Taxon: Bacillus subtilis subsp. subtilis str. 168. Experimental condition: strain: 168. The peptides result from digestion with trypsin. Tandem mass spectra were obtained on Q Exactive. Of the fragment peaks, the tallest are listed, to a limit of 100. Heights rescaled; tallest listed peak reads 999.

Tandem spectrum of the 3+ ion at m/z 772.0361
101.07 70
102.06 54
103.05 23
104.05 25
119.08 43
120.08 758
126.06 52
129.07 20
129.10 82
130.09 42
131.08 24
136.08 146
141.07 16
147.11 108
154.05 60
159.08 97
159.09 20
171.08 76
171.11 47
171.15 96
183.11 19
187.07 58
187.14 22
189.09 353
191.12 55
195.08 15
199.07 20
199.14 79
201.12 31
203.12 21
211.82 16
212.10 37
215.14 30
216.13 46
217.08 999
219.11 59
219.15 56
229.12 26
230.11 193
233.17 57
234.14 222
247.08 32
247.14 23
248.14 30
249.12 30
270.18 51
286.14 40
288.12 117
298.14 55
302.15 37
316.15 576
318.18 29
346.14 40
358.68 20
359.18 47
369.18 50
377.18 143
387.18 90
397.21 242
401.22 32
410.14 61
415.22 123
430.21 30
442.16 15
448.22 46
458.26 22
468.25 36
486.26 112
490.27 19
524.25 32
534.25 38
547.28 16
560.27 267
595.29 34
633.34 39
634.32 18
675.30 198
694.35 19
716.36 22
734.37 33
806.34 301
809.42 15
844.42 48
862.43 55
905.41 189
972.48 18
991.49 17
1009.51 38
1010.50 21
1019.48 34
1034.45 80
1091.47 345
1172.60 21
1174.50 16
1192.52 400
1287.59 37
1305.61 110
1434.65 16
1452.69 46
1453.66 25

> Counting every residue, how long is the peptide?
20 amino acid residues.

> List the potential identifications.
SEVVAFTQFLTGEVMDYYSK
Certainty: 99%
Lower-ranked matches: none found

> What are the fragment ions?
y1 = 147.11 | y2 = 234.14 | y3 = 397.21 | y4 = 560.27 | y5 = 675.30 | y6 = 806.34 | y7 = 905.41 | y8 = 1034.45 | y9 = 1091.47 | y10 = 1192.52 | y11 = 1305.61 | b2 = 217.08 | b3 = 316.15 | b4 = 415.22 | b5 = 486.26 | b7 = 734.37 | b8 = 862.43 | y1-H2O = 129.10 | y1-NH3 = 130.09 | y2-H2O = 216.13 | y10-H2O = 1174.50 | y11-H2O = 1287.59 | y12-H2O = 1434.65 | b2-H2O = 199.07 | b3-H2O = 298.14 | b5-H2O = 468.25 | b7-H2O = 716.36 | b8-H2O = 844.42 | b9-H2O = 991.49 | a2 = 189.09 | a5 = 458.26 | internal TG-CO = 131.08 | internal TG-H2O = 141.07 | internal TG = 159.08 | internal VA = 171.11 | internal VV-CO = 171.15 | internal GE = 187.07 | internal LT-CO = 187.14 | internal AF-CO = 191.12 | internal VV = 199.14 | internal EV-CO = 201.12 | internal TQ-H2O = 212.10 | internal LT = 215.14 | internal AF = 219.11 | internal EV = 229.12 | internal TQ = 230.11 | internal MD = 247.08 | internal FT = 249.12 | internal VVA = 270.18 | internal GEV = 286.14 | internal TGE = 288.12 | internal VAF = 318.18 | internal VMD = 346.14 | internal FTQ = 377.18 | internal MDY = 410.14 | internal DYY = 442.16 | internal AFTQ = 448.22 | internal TQFL = 490.27 | internal FTQF = 524.25 | imm(Q) = 101.07 | imm(E) = 102.06 | imm(M) = 104.05 | imm(F) = 120.08 | imm(Y) = 136.08

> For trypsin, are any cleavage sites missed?
Missed cleavages: none.

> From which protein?
Uncharacterized lipoprotein YerH (yerH, O34629), residues 343 to 362.

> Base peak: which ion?
m/z 217.08 is due to b2, that is, the first 2 residues (SE), charge 1+.